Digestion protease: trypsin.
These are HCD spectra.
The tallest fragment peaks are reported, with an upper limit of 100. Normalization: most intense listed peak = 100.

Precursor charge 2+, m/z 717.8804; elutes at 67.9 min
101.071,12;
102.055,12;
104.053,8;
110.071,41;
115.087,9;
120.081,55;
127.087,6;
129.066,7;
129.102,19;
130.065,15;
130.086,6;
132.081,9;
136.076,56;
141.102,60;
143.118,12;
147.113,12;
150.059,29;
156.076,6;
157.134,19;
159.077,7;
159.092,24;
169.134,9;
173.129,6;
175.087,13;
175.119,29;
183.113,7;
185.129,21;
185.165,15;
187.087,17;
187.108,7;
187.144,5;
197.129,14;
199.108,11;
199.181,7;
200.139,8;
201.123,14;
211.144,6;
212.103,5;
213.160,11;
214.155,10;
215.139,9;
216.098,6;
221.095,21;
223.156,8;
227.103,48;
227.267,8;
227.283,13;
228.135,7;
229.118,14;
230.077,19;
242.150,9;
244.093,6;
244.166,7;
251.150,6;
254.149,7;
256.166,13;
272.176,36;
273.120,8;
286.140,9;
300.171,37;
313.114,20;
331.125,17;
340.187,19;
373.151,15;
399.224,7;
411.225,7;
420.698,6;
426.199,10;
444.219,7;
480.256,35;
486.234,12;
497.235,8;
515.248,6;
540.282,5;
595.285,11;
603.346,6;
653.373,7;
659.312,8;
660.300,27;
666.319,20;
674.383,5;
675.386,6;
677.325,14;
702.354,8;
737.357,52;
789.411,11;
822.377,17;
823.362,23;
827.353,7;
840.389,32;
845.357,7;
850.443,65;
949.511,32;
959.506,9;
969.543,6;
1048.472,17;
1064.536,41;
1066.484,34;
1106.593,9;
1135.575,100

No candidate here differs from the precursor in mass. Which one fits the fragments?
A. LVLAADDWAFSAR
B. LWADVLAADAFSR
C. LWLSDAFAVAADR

Option B, LWADVLAADAFSR. Count the b and y ions that match: 3 for A, 11 for B and 3 for C.

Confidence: high, 90%
Fragment ions: imm F 120.081; imm W 159.092; y1 175.119; LAA internal 256.166; a2 272.176; ADV internal 286.140; b2 300.171; WAD internal 373.151; ADVL internal 399.224; y4 480.256; b4 486.234; y5 595.285; y6 666.319; y7 737.357; y8 850.443; y9 949.511; y10 1064.536; y11 1135.575